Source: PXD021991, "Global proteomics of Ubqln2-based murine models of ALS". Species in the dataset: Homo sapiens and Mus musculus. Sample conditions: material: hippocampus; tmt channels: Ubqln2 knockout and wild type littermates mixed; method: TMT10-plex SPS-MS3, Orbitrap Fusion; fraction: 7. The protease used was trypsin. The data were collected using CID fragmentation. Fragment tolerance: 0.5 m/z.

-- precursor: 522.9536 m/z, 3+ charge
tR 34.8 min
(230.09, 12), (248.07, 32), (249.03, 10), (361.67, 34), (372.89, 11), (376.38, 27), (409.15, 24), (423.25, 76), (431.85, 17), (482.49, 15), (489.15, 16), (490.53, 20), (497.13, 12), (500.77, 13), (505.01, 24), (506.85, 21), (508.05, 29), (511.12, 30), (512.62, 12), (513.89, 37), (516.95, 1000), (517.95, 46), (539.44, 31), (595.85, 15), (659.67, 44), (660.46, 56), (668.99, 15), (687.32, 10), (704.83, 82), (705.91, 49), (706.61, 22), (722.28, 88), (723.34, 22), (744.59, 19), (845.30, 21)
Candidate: [TMT6plex]-DTVAAGTPQPPQR [high]
Modifications: a TMT 6/10/11-plex tag on the N-terminus; Elemental formula: C64[13C]4H112N19[15N]O22; Calculated mass: 1565.8365 Da; Intensity explained: 62%; Cleavages seen: 1 of 12; Source protein: Transcription factor 20 (Tcf20, Q9EPQ8); Location: 96-108; Organism: Mus musculus; Neutral mass: 1565.839 Da; Residues whose order the peaks leave open: D1-T7, P8-R13
Annotation:
y6(2+)	361.67
b7(2+)	423.25
precursor-H2O(3+)	516.95
y6	722.28
y6 isotope	723.34
b7	845.30